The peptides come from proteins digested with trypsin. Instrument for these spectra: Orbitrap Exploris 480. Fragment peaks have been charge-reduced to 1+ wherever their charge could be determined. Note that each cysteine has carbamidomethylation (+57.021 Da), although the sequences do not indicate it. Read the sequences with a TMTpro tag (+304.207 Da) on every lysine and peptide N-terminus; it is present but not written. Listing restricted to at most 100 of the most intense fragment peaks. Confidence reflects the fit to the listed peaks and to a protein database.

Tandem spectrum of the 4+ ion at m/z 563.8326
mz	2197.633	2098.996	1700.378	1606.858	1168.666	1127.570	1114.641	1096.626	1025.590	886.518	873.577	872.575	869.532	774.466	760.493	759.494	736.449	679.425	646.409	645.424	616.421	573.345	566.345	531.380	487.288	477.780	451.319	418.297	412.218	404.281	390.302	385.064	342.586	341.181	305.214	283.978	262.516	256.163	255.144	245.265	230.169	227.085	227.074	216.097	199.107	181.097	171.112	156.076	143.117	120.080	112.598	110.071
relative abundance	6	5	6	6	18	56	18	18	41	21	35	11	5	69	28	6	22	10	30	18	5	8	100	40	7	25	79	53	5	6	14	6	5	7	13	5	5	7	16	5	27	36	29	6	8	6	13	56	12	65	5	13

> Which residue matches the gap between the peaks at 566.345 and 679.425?
Here the gap is 113.080, a match for leucine or isoleucine (L/I) with its residue mass of 113.084.

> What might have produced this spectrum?
IINEPTAAALAFGLDK
Reliability: 0.99

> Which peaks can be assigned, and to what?
120.080 (imm(F)), 143.117 (internal GL-28), 171.112 (internal GL), 181.097 (internal PT-18), 199.107 (internal PT), 256.163 (internal AAL), 305.214 (intact tag), 341.181 (internal PTAA), 390.302 (a1), 412.218 (internal PTAAA), 418.297 (b1), 451.319 (y1), 477.780 (y6^2), 531.380 (b2), 566.345 (y2), 645.424 (b3), 679.425 (y3), 736.449 (y4), 774.466 (b4), 1025.590 (b7-18), 1096.626 (b8-18), 1114.641 (b8)